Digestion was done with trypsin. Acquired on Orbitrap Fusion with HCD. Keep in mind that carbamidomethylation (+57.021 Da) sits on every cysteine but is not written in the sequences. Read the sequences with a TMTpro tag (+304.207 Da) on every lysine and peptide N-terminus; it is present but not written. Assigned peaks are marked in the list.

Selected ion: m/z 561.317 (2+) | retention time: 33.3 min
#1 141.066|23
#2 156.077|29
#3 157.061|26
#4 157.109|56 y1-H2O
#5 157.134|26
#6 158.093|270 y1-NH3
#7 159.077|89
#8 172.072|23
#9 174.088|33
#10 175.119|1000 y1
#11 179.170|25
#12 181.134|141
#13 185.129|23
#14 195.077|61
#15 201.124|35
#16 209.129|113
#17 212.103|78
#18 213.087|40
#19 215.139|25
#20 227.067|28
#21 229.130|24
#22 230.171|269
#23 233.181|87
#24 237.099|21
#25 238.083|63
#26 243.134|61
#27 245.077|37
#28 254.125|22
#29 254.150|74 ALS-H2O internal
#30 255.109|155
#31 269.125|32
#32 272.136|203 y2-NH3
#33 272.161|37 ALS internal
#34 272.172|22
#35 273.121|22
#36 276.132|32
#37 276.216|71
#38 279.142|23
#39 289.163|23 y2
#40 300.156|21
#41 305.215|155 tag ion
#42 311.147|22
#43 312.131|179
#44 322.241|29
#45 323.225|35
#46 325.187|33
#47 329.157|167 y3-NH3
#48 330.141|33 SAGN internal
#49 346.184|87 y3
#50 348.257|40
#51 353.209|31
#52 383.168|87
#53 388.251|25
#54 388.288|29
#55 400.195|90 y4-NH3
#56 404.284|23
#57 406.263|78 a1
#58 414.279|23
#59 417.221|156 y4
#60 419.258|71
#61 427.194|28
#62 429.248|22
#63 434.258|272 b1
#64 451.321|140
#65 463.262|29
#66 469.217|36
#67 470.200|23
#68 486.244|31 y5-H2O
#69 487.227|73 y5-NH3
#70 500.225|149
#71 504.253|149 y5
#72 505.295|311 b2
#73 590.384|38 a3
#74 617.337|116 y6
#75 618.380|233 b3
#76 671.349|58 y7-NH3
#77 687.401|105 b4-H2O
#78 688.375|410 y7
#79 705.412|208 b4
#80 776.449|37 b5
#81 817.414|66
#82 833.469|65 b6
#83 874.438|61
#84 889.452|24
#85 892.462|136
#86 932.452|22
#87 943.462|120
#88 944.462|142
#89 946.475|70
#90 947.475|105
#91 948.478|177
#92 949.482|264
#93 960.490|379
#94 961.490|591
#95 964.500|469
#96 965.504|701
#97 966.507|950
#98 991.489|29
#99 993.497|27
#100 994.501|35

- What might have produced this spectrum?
  EALSAGNR - 99%

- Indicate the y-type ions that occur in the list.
  y1, y2, y3, y4, y5, y6 and y7.

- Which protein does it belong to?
  DnaJ homolog subfamily B member 14 (Dnajb14, A6HW09), residues 17 to 24 (other genes whose proteins hold it: 1).

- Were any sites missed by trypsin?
  Count: 0.